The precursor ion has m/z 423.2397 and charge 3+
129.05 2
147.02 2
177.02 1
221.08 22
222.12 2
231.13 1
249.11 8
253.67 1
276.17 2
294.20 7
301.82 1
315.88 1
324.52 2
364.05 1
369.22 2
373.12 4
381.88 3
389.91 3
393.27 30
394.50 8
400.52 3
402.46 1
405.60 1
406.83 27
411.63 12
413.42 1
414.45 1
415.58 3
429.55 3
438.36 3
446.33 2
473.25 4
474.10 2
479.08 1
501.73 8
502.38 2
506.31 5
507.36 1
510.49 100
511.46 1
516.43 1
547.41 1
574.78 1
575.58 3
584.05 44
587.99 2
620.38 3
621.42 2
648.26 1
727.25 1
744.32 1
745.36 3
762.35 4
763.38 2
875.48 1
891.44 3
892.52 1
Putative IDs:
1) TFKVGDNLVFK - 0.99
Modifications: none
Theoretical neutral mass: 1266.6972 Da
Error: +0.0 ppm
Backbone bonds with an ion: 7 of 10
Precursor neutral mass: 1266.697 Da
What each peak is: 129.05 y(1)-H2O, 221.08 a(2), 249.11 b(2), 276.17 y(2)-H2O, 294.20 y(2), 381.88 b(7) 2+, 393.27 y(3), 438.36 b(8) 2+, 446.33 y(8) 2+, 501.73 y(9)-NH3 2+ or y(9)-H2O 2+, 506.31 y(4), 507.36 y(4) isotope, 510.49 y(9) 2+, 584.05 y(10) 2+, 620.38 y(5), 745.36 b(7)-NH3, 762.35 b(7), 763.38 b(7) isotope, 891.44 y(8), 892.52 y(8) isotope

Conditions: The sample analysed here came from Lathyrus oleraceus. Roots ground frozen, phenol extraction with methanol/ammonium acetate precipitation, TCEP/iodoacetamide, trypsin digestion, C18 stage-tip cleanup; label-free nanoLC (PepMap C18) DDA on LTQ-Orbitrap XL. The sample: strain: k-3358 (low responsive); material: root; treatment: non-inoculated control; time: 4 weeks growth; medium: non-sterile soil. Protease: trypsin. Fragmented using CID. The fragment scans are low resolution (about ±0.5 m/z).